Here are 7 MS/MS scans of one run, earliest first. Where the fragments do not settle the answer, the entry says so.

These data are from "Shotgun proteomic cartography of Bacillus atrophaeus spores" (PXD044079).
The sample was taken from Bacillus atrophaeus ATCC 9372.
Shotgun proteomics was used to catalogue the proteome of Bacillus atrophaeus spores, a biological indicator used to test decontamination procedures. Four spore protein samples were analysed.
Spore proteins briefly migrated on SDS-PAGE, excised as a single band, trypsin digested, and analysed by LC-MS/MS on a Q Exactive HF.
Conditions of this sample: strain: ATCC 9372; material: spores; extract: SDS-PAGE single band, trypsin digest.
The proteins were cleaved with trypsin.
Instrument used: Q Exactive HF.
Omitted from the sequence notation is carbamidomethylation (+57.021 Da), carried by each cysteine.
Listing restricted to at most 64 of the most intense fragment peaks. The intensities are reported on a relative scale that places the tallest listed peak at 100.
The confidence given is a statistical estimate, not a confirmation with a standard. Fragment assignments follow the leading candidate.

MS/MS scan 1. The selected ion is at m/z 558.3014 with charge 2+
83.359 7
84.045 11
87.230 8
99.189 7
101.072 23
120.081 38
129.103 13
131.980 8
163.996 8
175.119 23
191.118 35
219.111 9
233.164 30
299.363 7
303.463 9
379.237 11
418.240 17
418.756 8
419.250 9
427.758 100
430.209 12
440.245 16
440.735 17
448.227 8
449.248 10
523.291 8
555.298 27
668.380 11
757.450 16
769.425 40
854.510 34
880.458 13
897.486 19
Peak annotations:
175.12,y(1)
418.24,y(3)
555.30,y(4)
668.38,y(5)
769.43,y(6)
897.49,y(7)
449.25,y(7)²⁺
219.11,b(2)
880.46,y(7)-NH3
440.25,y(7)-H2O²⁺
440.74,y(7)-NH3²⁺
430.21,b(4)-H2O
191.12,a(2)
84.05,immonium Q-NH3
101.07,immonium Q
120.08,immonium F
Assignment: AFQTIHKDR (firm)
Molecular formula: C49H78N16O14
Neutral mass: 1114.588 Da

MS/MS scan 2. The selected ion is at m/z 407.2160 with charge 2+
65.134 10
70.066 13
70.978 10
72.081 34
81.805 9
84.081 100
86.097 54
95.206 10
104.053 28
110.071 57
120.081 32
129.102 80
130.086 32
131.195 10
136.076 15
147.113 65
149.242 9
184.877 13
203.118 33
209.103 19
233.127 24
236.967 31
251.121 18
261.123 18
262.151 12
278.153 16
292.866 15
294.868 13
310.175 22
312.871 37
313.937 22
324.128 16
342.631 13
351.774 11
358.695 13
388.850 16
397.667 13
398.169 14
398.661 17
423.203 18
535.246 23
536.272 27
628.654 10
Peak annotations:
147.11,y(1)
278.15,y(2)
209.10,b(2)
324.13,b(3)
423.20,b(4)
536.27,b(5)
129.10,y(1)-H2O
130.09,y(1)-NH3
261.12,y(2)-NH3
72.08,immonium V
84.08,immonium K-NH3
86.10,immonium L/I
104.05,immonium M
110.07,immonium H
Assignment: HADVLMK (good)
Molecular formula: C35H60N10O10S
Neutral mass: 812.417 Da

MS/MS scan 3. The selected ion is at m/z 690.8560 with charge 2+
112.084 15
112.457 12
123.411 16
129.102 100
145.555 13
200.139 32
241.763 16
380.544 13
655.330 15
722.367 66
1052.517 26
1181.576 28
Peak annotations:
722.37,y(6)
1052.52,y(10)
1181.58,y(11)
655.33,y(12)²⁺
200.14,b(2)
129.10,y(1)-H2O
Assignment: AKESGSVPVDYTK (good)
Molecular formula: C60H97N15O22
Neutral mass: 1379.697 Da

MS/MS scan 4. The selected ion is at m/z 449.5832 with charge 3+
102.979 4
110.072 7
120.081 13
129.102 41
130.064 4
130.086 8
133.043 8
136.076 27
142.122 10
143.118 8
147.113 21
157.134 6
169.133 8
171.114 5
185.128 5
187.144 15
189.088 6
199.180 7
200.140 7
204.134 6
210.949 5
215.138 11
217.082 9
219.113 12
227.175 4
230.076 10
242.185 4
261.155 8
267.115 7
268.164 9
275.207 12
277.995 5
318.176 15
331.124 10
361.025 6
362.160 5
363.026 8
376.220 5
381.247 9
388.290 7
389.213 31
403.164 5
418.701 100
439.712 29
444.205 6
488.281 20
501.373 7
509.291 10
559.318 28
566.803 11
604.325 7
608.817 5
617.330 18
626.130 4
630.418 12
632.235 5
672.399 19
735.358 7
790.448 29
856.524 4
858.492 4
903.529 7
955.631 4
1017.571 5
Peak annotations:
147.11,y(1)
275.21,y(2)
388.29,y(3)
501.37,y(4)
630.42,y(5)
790.45,y(6)
903.53,y(7)
1017.57,y(8)
509.29,y(8)²⁺
566.80,y(9)²⁺
617.33,y(10)²⁺
215.14,b(2)
444.21,b(4)
129.10,y(1)-H2O
130.09,y(1)-NH3
608.82,y(10)-NH3²⁺
187.14,a(2)
331.12,int. TDN
403.16,int. LCE
133.04,immonium C(cam)
Assignment: ITDNLCEILKK (firm)
Molecular formula: C58H103N15O19S
Neutral mass: 1345.728 Da
Probably co-isolated: YKPVALLAVAGGGK/3 at m/z 448.61, with y(2) 204.13, y(3) 261.16, y(4) 318.18, y(5) 389.21, b(4) 488.28, b(5) 559.32, y(8) 672.40, b(8) 856.52

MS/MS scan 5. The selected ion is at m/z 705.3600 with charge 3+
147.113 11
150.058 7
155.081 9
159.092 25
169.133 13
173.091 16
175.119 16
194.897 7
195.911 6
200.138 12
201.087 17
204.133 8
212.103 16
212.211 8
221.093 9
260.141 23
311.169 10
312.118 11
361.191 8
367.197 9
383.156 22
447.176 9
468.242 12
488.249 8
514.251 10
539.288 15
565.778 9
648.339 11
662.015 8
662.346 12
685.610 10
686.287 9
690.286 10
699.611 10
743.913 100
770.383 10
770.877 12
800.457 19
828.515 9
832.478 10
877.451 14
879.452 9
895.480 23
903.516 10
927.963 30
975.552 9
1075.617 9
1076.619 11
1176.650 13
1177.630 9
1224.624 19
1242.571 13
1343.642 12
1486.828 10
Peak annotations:
147.11,y(1)
204.13,y(2)
367.20,y(3)
468.24,y(4)
539.29,y(5)
895.48,y(8)
1224.62,y(11)
648.34,y(12)²⁺
877.45,y(16)²⁺
927.96,y(17)²⁺
260.14,b(2)
361.19,b(3)
Assignment: MKTSEELADTIDKLATYGK (firm)
Molecular formula: C91H152N22O33S
Neutral mass: 2113.058 Da

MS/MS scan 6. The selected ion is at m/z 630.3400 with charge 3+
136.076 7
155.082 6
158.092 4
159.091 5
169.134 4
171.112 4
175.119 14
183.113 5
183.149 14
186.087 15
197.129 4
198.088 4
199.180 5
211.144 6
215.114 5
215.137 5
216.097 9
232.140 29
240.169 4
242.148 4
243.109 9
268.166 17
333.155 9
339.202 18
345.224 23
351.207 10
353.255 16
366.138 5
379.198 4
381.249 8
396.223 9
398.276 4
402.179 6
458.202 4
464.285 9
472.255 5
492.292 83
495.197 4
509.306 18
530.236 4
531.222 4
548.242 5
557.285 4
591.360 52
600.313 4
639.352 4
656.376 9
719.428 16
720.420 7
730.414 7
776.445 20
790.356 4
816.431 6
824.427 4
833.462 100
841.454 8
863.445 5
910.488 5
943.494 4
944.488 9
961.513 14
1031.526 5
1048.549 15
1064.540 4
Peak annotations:
175.12,y(1)
232.14,y(2)
345.22,y(3)
492.29,y(4)
591.36,y(5)
719.43,y(6)
776.45,y(7)
833.46,y(8)
961.51,y(9)
1048.55,y(10)
171.11,b(2)
268.17,b(3)
381.25,b(4)
509.31,b(5)
656.38,b(6)
841.45,b(8)
158.09,y(1)-NH3
215.11,y(2)-NH3
816.43,y(8)-NH3
944.49,y(9)-NH3
1031.53,y(10)-NH3
639.35,b(6)-NH3
824.43,b(8)-NH3
910.49,b(9)-H2O
240.17,a(3)
353.26,a(4)
155.08,int. GP
183.15,int. PL-CO
186.09,int. GQ
198.09,int. QS-H2O
211.14,int. PL
216.10,int. QS
242.15,int. LQ
243.11,int. QGG
333.16,int. QFG
339.20,int. PLQ
396.22,int. GPLQ
Assignment: LGPLQFGQSQGGQVFLGR (firm)
Molecular formula: C85H133N25O24
Neutral mass: 1887.998 Da

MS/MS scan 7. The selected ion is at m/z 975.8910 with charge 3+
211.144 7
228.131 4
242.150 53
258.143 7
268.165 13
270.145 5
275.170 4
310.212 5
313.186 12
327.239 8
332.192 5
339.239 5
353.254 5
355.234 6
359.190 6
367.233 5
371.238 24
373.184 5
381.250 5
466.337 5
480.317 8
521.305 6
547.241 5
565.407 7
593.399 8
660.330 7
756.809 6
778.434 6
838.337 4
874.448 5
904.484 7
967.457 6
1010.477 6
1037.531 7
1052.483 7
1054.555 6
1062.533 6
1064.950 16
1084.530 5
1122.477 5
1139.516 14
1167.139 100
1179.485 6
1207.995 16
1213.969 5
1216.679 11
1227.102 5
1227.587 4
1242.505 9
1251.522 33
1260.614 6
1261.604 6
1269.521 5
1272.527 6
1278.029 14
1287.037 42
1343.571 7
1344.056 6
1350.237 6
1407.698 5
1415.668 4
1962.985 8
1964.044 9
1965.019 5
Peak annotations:
371.24,y(3)
904.48,y(17)²⁺
1167.14,y(22)²⁺
1216.68,y(23)²⁺
1350.24,y(26)²⁺
381.25,b(4)
593.40,b(6)
353.25,a(4)
565.41,a(6)
268.17,int. LGP
310.21,int. PIV
367.23,int. GPIV
Assignment: LLGPIVPETVVPNGSRVPGTPFVLDPVR (tentative)
Neutral mass: 2924.651 Da